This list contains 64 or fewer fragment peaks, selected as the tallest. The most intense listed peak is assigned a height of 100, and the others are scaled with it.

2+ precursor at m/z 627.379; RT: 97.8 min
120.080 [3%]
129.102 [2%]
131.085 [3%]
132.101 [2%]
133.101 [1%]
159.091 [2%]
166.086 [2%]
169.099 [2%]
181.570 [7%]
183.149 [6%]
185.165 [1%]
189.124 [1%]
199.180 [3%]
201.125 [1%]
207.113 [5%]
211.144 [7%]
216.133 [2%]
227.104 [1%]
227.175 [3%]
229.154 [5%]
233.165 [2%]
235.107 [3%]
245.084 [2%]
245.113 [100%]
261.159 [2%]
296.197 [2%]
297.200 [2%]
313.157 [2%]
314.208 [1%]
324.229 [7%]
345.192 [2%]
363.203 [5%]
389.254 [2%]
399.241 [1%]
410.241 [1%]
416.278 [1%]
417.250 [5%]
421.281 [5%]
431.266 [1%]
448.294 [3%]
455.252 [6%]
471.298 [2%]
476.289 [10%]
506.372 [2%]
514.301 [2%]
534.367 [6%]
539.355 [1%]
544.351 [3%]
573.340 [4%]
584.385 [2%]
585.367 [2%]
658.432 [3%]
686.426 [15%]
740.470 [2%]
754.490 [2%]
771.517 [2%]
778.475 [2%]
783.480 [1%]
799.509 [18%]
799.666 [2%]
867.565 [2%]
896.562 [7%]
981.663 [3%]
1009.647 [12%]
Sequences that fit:
#1 SKFIPLIPIPE, high, 99%
Formula: C62H100N12O15
Share of listed intensity explained: 75%
From protein: Contactin-1 (CNTN1, Q12860)
Protein positions: 224-234
Taxon: Homo sapiens
Precursor neutral mass: 1252.743 Da
Termini: one end was not made by the enzyme
Fragment ions:
mz,ion
120.080,imm(F)
183.149,int. IP-CO
199.180,int. LI-CO
211.144,int. IP
216.133,b2
227.104,y2-H2O
227.175,int. LI
233.165,int. FI-CO
245.113,y2
261.159,int. FI
324.229,int. IPL
345.192,b3-H2O
363.203,b3
389.254,int. KFI
421.281,int. PLIP
448.294,a4
455.252,y4
471.298,int. FIPL
476.289,b4
534.367,int. PLIPI
573.340,b5
658.432,a6
686.426,b6
771.517,a7
778.475,y7
799.509,b7
896.562,b8
1009.647,b9

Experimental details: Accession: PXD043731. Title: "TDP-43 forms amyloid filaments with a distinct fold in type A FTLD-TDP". The sample material stems from Homo sapiens. Proteins were proteolysed with chymotrypsin. MS2 spectra: HCD, acquired on Orbitrap Eclipse.